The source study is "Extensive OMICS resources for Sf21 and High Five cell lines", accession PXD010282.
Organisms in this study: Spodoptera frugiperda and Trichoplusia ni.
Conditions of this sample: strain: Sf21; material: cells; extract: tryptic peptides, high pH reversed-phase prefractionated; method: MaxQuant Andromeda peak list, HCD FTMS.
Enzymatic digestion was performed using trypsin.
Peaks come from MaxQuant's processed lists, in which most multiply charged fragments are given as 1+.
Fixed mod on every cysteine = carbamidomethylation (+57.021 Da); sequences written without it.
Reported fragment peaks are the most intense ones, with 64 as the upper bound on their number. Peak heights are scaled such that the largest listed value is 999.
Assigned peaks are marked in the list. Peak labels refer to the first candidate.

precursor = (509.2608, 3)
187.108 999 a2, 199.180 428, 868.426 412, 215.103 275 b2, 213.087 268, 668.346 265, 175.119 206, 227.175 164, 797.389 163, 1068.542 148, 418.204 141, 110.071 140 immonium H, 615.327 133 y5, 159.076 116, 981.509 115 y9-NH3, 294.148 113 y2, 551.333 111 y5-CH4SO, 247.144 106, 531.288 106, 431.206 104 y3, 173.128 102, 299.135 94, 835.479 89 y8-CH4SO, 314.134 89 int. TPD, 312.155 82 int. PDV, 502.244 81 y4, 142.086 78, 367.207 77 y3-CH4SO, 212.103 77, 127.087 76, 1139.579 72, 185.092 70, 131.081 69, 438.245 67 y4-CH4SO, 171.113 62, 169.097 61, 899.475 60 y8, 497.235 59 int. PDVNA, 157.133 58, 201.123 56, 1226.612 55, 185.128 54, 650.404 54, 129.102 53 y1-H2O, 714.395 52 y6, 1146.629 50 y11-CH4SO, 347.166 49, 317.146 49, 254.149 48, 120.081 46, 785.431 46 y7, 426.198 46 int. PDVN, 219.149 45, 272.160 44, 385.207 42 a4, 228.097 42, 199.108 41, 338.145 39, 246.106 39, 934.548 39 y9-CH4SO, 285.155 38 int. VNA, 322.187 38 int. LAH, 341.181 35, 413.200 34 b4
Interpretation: DVTPDVNAVLAHM[+15.9949]K [0.99]
Chemical formula: C65H108N18O22S | Calculated mass: 1524.7606 Da | Share of listed intensity explained: 43% | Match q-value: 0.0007 | Observed mass: 1524.761 Da | Order not fixed by the main ion series: D1-V2, T3-P4, D5-V6, M13-K14